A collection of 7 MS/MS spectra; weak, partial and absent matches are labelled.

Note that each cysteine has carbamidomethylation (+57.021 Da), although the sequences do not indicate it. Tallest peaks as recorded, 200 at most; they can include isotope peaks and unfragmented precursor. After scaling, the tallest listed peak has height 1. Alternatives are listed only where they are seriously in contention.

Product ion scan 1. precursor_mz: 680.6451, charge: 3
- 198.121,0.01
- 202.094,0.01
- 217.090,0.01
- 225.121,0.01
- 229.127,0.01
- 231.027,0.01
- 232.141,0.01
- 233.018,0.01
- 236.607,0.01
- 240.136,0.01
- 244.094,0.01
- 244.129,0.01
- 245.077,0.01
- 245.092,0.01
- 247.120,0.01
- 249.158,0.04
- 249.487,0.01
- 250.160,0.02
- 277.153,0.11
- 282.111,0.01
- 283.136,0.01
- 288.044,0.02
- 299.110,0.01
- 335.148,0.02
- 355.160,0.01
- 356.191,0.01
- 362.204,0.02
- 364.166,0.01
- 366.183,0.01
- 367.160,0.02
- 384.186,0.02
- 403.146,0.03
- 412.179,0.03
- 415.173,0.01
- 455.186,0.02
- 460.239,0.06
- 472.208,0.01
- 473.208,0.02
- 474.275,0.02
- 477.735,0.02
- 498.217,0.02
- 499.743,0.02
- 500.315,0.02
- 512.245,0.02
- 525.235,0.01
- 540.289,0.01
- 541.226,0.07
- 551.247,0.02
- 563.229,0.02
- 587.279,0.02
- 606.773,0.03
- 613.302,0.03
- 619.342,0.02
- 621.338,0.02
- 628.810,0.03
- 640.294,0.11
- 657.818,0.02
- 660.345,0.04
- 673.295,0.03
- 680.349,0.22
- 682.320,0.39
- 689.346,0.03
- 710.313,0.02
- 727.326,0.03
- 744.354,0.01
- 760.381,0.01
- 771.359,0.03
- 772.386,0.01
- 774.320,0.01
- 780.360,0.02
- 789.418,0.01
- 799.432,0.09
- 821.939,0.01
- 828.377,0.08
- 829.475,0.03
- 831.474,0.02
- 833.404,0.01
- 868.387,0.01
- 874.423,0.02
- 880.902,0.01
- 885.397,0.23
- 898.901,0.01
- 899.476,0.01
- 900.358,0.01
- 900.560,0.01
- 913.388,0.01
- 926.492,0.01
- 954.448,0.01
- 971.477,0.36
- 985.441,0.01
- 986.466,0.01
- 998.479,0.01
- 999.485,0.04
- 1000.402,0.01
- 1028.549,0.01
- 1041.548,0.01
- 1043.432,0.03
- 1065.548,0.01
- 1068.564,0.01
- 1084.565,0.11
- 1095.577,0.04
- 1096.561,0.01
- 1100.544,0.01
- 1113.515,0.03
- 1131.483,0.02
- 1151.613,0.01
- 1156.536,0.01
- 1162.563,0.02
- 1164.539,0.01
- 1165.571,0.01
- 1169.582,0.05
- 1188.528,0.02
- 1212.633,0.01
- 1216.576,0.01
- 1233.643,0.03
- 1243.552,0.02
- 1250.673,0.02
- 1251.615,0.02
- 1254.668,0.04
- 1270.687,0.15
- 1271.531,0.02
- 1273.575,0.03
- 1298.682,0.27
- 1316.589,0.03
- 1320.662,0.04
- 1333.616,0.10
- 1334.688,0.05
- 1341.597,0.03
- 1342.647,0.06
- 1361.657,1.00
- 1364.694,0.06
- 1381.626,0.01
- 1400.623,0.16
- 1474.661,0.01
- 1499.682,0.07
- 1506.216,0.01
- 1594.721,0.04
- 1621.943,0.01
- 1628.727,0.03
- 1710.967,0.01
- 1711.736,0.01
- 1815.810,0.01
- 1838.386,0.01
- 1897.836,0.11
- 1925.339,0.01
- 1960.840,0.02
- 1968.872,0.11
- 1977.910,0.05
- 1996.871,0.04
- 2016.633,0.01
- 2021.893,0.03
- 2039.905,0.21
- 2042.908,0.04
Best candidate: AATGE[Dehydrated]EVSAEDLGGADLHCR
Confidence: uncertain
Could also be: AATGEE[Dehydrated]VSAEDLGGADLHCR, outside chance; AAT[Dehydrated]GEEVSAEDLGGADLHCR, outside chance
The site of the modification is ambiguous.
Fragment annotation, taking the likeliest candidate: 236.607 y_3²⁺, 244.094 internal GAD, 244.129 b_3, 283.136 b_4-H2O, 335.148 y_2, 384.186 a_5, 403.146 internal SAED, 412.179 b_5, 455.186 y_3-NH3, 472.208 y_3, 499.743 y_9²⁺, 541.226 b_6, 640.294 b_7, 682.320 y_5-H2O, 727.326 b_8, 771.359 y_6, 780.360 b_9-H2O, 828.377 y_7, 868.387 y_8-NH3, 885.397 y_8, 898.901 y_17²⁺, 998.479 y_9, 1113.515 y_10, 1400.623 y_13, 1499.682 y_14, 1628.727 y_15, 1897.836 y_18, 1968.872 y_19, 2039.905 p

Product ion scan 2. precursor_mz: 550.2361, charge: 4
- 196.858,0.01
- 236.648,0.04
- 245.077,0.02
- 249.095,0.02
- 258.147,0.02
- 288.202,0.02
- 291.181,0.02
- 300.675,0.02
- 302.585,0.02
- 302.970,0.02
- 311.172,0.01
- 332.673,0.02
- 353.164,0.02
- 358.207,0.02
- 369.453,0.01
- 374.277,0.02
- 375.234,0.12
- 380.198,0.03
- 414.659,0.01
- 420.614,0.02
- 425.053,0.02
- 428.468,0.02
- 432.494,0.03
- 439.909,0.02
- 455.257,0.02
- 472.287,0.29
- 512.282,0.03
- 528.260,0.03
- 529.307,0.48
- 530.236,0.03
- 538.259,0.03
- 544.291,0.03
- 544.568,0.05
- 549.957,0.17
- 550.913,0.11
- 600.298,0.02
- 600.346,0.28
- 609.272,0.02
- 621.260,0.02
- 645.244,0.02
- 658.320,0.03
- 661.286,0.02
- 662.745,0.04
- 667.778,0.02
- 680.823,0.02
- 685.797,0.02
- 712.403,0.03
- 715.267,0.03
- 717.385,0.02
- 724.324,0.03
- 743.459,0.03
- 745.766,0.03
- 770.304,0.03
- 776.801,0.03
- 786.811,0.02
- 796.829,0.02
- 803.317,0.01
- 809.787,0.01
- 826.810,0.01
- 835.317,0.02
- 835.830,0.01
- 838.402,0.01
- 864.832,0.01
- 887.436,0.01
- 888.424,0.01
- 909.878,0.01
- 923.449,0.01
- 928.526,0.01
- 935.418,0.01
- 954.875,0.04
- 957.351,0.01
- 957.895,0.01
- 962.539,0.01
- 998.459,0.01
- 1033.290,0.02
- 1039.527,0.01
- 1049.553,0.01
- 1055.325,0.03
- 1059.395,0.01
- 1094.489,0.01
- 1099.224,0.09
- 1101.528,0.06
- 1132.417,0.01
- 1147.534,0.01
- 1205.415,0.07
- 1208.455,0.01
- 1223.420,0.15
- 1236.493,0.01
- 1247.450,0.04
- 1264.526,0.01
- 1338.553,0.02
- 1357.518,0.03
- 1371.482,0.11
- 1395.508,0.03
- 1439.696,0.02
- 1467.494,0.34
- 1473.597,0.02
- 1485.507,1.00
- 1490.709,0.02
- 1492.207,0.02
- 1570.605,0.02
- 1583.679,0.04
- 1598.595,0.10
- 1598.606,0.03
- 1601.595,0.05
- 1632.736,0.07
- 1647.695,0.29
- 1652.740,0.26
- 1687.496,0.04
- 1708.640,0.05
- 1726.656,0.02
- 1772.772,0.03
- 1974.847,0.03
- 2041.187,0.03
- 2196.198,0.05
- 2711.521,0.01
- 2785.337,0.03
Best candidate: EHINLGCDMDFDIAGPSIR with a calcium ion in place of two protons (+37.947 Da); the site is not settled
Confidence: probable
Fragment annotation: 236.648 y_4²⁺, 249.095 b_2-H2O, 288.202 y_2, 300.675 y_6²⁺, 332.673 b_6²⁺, 358.207 y_3-NH3, 375.234 y_3, 380.198 b_3, 455.257 y_4-NH3, 472.287 y_4, 512.282 y_5-NH3, 529.307 y_5, 600.346 y_6, 826.810 b_14-NH3²⁺, 835.317 b_14²⁺, 909.878 y_16²⁺, 957.895 y_17-NH3²⁺, 1205.415 b_10-H2O, 1223.420 b_10, 1467.494 b_12-H2O, 1485.507 b_12, 1570.605 a_13, 1598.595 b_13, 1708.640 b_15-H2O, 1726.656 b_15

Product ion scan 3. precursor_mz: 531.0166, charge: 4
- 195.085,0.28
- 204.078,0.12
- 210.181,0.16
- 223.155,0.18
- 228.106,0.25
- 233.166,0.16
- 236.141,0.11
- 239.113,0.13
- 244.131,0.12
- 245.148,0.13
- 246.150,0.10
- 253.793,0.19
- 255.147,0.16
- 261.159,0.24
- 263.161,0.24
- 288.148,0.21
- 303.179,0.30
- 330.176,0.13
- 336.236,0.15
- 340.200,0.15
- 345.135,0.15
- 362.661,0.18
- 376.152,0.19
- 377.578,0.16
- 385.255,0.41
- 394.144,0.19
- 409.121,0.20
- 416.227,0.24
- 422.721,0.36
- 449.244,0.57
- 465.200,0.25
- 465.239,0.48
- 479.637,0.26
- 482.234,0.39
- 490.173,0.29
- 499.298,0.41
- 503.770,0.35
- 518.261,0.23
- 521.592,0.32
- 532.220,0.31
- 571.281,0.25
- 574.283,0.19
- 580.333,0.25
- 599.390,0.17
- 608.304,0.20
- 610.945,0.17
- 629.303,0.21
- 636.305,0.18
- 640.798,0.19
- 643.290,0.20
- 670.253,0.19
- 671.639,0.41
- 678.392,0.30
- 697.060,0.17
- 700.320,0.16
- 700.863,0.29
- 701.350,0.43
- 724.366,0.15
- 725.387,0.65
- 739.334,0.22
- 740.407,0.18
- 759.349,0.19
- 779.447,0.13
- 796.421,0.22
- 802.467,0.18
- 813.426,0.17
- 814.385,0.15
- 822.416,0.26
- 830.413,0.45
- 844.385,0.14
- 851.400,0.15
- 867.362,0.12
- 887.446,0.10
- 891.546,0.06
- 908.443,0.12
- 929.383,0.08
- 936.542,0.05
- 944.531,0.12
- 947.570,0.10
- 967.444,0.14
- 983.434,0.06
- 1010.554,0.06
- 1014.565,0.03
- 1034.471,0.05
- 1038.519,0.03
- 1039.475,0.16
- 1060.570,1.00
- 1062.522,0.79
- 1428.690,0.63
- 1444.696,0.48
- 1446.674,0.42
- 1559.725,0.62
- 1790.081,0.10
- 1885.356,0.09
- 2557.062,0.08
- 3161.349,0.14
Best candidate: LFSTLDPELMLNPENLPR plus a sodium ion in place of a proton (+21.982 Da), site not determined
Confidence: probable
Fragment annotation: 233.166 a_2, 255.147 y_2-NH3, 261.159 b_2, 330.176 b_3-H2O, 385.255 y_3, 449.244 b_4, 499.298 y_4, 725.387 y_6, 822.416 y_7-NH3, 887.446 y_15²⁺, 1038.519 b_9, 1444.696 y_12, 1559.725 y_13

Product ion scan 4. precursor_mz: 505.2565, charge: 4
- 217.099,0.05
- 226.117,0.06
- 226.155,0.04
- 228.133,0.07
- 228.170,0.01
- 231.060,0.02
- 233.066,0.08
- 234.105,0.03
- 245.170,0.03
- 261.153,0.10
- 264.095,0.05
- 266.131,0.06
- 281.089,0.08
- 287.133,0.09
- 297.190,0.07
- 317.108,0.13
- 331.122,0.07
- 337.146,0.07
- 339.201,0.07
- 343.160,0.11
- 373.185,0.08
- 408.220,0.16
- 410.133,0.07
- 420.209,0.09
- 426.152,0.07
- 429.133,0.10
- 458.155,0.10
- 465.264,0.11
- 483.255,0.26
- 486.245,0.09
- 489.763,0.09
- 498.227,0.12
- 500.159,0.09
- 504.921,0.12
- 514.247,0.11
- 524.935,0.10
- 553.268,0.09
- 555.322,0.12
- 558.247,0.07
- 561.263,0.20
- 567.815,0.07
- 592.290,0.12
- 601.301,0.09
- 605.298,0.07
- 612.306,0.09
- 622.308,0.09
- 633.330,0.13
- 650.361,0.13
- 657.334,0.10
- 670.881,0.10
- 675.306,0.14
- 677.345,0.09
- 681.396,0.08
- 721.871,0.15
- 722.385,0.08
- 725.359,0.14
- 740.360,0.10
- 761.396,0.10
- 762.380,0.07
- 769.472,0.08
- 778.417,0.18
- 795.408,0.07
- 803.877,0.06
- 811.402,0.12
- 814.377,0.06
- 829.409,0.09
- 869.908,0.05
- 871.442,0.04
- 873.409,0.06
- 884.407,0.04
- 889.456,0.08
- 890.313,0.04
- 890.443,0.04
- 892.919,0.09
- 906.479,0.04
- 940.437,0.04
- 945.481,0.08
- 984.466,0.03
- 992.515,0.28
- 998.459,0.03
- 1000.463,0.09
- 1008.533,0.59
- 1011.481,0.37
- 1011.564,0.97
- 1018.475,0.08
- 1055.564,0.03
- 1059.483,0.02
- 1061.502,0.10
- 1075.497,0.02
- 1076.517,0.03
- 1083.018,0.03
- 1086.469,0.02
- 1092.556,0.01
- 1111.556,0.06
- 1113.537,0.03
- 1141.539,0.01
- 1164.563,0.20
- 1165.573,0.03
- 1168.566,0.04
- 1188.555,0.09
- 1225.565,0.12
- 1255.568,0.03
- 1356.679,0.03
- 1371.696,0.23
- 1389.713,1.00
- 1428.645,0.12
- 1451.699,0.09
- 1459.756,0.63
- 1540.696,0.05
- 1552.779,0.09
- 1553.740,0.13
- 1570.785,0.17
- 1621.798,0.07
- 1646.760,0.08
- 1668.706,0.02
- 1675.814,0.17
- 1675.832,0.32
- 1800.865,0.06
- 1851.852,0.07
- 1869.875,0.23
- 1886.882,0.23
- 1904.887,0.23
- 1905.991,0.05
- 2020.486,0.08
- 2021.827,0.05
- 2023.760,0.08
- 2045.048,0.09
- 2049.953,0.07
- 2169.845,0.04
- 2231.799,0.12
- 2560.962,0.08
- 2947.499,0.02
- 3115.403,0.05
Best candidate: LNDSQAPKADAQ[Deamidated]QNKFNK
Confidence: favoured
Could also be: LNDSQAPKADAQQNKFNK at M+1, outside chance
Deamidation and a 13C precursor both add about 1 Da.
Fragment annotation, taking the likeliest candidate: 228.133 b_2, 261.153 y_2, 287.133 internal SQA, 297.190 internal APK, 317.108 internal NDS, 331.122 internal DSQ, 343.160 b_3, 408.220 y_3, 483.255 internal PKADA, 489.763 y_8²⁺, 558.247 b_5, 633.330 y_5-NH3, 650.361 y_5, 721.871 y_13-H2O²⁺, 761.396 y_6-NH3, 778.417 y_6, 829.409 y_15-H2O²⁺, 890.443 y_7-NH3, 1075.497 y_9-H2O, 1111.556 b_11, 1164.563 y_10, 1165.573 y_10 13C, 1371.696 y_12-H2O, 1389.713 y_12, 1570.785 y_14-H2O, 1675.832 y_15, 1886.882 y_17-H2O, 1904.887 y_17

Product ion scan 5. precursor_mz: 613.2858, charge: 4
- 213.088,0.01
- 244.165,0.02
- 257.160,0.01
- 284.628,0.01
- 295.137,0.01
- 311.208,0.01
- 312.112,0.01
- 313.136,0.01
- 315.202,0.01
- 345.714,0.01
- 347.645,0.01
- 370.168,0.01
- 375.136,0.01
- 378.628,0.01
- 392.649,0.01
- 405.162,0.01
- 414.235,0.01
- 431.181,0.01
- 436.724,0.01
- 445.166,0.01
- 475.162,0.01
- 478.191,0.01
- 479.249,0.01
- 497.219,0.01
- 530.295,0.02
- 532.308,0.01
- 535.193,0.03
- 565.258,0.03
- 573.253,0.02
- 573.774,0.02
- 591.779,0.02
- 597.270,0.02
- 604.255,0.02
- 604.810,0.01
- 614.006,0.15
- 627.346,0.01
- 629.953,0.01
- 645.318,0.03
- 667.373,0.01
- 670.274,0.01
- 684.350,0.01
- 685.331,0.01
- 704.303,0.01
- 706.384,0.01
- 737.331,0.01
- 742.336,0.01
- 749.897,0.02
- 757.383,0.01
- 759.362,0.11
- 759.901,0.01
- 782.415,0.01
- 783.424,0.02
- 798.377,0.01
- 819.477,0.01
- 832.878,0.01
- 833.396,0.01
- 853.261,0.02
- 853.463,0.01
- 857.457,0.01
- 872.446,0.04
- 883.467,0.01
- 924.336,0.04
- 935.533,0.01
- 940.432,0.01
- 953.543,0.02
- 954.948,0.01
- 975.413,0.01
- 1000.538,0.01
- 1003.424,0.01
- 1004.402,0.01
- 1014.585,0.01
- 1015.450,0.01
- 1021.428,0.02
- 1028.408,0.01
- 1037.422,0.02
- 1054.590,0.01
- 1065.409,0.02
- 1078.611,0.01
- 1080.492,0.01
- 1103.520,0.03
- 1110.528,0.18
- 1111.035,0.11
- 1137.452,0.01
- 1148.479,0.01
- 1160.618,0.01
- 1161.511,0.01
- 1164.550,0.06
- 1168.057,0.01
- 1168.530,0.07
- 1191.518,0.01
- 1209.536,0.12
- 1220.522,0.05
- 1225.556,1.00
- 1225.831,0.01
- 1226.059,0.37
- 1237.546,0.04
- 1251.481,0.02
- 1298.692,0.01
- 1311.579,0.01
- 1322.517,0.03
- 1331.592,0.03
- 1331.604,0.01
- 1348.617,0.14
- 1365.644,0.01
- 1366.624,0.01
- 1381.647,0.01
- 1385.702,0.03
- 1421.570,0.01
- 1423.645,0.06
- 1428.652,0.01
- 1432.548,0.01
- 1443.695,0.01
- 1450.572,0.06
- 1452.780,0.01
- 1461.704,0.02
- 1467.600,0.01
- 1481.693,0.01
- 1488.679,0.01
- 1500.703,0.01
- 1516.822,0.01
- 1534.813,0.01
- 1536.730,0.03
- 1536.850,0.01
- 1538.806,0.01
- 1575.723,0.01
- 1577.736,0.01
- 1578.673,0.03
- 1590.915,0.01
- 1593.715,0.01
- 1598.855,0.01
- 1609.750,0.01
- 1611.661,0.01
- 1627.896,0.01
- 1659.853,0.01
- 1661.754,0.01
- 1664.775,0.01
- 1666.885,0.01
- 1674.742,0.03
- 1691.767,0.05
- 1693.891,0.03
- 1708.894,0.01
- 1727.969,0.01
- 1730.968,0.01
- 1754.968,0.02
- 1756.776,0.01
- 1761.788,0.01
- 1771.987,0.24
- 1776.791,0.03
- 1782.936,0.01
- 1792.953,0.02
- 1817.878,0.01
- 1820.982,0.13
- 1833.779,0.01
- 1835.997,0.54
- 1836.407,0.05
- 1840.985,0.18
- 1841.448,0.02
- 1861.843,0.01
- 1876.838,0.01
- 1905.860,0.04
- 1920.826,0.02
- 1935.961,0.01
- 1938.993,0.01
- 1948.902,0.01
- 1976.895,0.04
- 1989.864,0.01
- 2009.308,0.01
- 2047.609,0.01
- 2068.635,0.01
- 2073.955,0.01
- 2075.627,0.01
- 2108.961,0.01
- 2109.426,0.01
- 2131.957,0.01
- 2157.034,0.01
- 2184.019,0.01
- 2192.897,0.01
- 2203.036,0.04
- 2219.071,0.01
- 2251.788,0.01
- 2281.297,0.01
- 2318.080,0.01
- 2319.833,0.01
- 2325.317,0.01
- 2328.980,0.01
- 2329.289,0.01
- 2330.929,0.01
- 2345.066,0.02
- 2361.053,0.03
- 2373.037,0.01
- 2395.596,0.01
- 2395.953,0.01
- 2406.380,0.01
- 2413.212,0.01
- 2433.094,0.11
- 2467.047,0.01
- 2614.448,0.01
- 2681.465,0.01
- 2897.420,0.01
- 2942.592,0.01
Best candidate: DDPSQSANVLGEAQKLNDSQAPK and a potassium ion in place of a proton (+37.956 Da), position not fixed by the fragments
Confidence: uncertain
Fragment annotation: 244.165 y_2, 315.202 y_3, 436.724 y_8²⁺, 530.295 y_5, 645.318 y_6, 684.350 y_13-H2O²⁺, 742.336 y_7-NH3, 749.897 y_14²⁺, 759.362 y_7, 853.261 b_8, 872.446 y_8, 883.467 y_17-NH3²⁺, 1000.538 y_9, 1037.422 a_10, 1065.409 b_10, 1168.057 y_22²⁺, 1225.556 p²⁺, 1226.059 p²⁺ 13C, 1251.481 b_12, 1322.517 b_13, 1385.702 y_13, 1432.548 b_14-H2O, 1450.572 b_14, 1578.673 b_15, 1674.742 b_16-NH3, 1691.767 b_16, 1693.891 y_16-H2O, 1782.936 y_17, 1920.826 b_18, 1989.864 b_19-H2O, 2318.080 y_22-NH3

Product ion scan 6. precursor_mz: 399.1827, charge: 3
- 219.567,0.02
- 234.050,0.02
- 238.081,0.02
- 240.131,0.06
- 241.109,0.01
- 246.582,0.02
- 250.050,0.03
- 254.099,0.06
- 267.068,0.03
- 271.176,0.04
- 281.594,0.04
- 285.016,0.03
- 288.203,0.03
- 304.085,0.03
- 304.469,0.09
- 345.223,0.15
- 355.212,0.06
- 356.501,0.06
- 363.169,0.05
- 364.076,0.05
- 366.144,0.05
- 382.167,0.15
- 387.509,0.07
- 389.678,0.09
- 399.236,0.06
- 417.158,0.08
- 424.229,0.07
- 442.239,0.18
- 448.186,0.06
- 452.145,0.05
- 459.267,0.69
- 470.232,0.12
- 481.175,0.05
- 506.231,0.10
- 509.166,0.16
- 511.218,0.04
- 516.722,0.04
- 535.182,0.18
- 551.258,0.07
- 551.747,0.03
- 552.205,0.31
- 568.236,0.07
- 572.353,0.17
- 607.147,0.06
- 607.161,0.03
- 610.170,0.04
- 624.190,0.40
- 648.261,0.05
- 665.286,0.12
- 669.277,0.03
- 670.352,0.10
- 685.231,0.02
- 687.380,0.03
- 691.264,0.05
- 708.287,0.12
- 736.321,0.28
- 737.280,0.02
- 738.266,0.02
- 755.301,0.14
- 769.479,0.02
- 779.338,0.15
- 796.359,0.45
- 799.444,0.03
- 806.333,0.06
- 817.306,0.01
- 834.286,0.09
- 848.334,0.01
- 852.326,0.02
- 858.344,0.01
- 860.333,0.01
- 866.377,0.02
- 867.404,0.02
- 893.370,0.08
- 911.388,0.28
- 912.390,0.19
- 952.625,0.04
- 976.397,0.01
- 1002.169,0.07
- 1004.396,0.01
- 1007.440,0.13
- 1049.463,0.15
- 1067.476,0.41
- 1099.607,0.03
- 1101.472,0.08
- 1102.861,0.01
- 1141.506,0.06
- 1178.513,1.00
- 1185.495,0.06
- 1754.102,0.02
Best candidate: QGVDADINGLR plus a calcium ion in place of two protons (+37.947 Da), site not determined
Confidence: probable
Fragment annotation: 271.176 y_2-NH3, 288.203 y_2, 304.469 y_8³⁺, 345.223 y_3, 442.239 y_4-NH3, 459.267 y_4, 481.175 a_5, 509.166 b_5, 572.353 y_5, 607.161 b_6-NH3, 624.190 b_6, 670.352 y_6-NH3, 687.380 y_6, 737.280 b_7, 834.286 b_8-NH3, 893.370 y_8-H2O, 911.388 y_8, 912.390 y_8 13C, 1004.396 b_10-NH3, 1049.463 y_10-H2O, 1067.476 y_10

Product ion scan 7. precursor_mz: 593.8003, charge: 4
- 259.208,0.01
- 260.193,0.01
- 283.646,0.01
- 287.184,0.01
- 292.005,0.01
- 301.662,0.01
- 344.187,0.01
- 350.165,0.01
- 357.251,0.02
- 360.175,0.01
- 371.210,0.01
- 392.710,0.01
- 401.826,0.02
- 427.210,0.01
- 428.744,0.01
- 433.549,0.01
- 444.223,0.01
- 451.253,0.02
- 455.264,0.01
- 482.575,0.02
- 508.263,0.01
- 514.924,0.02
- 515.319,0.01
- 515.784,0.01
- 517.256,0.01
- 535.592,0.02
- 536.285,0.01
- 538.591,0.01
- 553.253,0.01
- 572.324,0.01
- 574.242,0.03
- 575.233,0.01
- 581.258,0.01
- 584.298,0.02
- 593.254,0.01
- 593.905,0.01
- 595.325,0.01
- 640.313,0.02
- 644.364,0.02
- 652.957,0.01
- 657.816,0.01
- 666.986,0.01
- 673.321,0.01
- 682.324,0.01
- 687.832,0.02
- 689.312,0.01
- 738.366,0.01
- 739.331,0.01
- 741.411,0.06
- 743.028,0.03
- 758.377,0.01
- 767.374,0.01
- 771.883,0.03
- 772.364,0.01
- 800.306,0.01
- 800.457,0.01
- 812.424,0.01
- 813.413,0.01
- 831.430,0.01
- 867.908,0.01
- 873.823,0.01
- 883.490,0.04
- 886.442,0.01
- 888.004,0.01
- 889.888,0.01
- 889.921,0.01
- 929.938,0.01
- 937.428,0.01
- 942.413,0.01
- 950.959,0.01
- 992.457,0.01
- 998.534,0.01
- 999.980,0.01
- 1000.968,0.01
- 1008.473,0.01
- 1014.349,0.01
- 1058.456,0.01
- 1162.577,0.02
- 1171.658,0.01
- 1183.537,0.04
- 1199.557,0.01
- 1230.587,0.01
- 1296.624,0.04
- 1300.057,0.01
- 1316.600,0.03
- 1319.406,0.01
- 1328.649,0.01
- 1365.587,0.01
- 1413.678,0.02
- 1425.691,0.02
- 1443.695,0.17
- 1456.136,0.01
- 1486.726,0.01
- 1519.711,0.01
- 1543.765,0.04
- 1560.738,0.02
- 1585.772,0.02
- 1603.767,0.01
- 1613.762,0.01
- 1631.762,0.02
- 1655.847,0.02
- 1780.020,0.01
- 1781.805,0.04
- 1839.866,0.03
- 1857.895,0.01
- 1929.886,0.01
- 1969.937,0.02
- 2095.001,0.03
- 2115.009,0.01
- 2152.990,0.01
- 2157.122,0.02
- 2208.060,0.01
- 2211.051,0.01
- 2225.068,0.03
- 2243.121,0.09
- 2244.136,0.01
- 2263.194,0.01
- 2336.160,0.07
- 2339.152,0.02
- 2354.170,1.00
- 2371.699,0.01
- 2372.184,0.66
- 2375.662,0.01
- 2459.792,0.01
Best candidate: none found

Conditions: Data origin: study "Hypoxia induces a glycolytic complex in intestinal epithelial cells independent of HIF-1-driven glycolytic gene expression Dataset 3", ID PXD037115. The biological material was derived from Homo sapiens. Caco-2 lysates (1 mg protein) co-immunoprecipitated with Protein A agarose, on-bead digestion, C18 stagetip desalting; Evosep One, 8 cm C18 column, 33 samples/day gradient; Bruker timsTOF Pro, positive mode, PASEF. The protein sample was treated with trypsin for digestion. The software merged each recognised isotope cluster into one peak at charge 1.